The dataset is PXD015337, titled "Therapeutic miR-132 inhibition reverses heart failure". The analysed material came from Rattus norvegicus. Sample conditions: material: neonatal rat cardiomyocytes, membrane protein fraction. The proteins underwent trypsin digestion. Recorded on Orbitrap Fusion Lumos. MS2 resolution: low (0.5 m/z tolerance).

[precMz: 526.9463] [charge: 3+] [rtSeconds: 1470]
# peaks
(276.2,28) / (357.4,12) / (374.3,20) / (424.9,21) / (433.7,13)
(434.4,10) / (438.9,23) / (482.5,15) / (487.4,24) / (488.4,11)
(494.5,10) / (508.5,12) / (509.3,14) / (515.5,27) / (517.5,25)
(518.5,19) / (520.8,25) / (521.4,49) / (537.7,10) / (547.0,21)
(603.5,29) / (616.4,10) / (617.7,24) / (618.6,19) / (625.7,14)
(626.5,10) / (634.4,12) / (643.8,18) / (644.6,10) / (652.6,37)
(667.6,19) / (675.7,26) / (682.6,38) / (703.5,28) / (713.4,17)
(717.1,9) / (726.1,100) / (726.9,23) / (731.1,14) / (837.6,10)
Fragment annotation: y3 at 374.3 | b7^2 at 438.9 | b8^2 at 482.5 | y4 at 487.4 | y4 M+1 at 488.4 | b9^2 at 547.0 | b10^2 at 603.5 | y5 at 616.4 | y6 at 703.5 | b12^2 at 717.1
Candidate peptides:
  DKEVAFWSELRAK 0.98
Modified residues: none
Monoisotopic mass: 1577.8202 Da
Mass error: -2.0 ppm
Bond coverage: 5 of 12
From protein: Carboxylesterase 1D (Ces1d, P16303)
Protein's organism: Rattus norvegicus
Neutral mass: 1577.817 Da
Residues whose order the peaks leave open: D1-W7, R11-A12